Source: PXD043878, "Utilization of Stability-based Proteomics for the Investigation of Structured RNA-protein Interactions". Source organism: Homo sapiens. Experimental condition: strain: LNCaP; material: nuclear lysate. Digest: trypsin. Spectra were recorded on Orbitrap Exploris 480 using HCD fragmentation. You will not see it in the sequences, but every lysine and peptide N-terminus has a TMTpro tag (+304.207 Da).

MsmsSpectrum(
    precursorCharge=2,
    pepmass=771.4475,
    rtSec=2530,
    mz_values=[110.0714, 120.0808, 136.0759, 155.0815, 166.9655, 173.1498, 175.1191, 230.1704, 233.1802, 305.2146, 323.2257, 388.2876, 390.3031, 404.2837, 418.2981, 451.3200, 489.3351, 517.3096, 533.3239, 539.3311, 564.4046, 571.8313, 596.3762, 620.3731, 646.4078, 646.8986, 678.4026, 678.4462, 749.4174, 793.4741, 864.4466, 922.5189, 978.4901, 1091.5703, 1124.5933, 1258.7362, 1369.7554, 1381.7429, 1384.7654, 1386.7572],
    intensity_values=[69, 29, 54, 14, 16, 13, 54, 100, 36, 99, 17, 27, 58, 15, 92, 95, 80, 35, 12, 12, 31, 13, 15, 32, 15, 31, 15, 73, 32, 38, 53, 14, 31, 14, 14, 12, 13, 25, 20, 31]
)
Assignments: y1 = 451.3200, y2 = 564.4046, y3 = 678.4462, y4 = 793.4741, y5 = 922.5189, y7 = 1124.5933, b1 = 418.2981, b2 = 489.3351, b3 = 620.3731, b4 = 749.4174, b5 = 864.4466, b6 = 978.4901, b7 = 1091.5703, a1 = 390.3031, cleaved tag = 305.2146
Likeliest peptide: LAMEN(+0.98)NIK
How sure: near certain
Other candidates: n/a
Elemental formula: C55[13C]14H118N12[15N]4O20S; Precursor mass error: +1.6 ppm; Cleavages seen: 7 of 7; Source protein: Lipoamide acyltransferase component of branched-chain alpha-keto acid dehydrogenase complex, mitochondrial (DBT, P11182); Taxon: Homo sapiens; Observed mass: 1540.880 Da; Order not shown by the fragments: none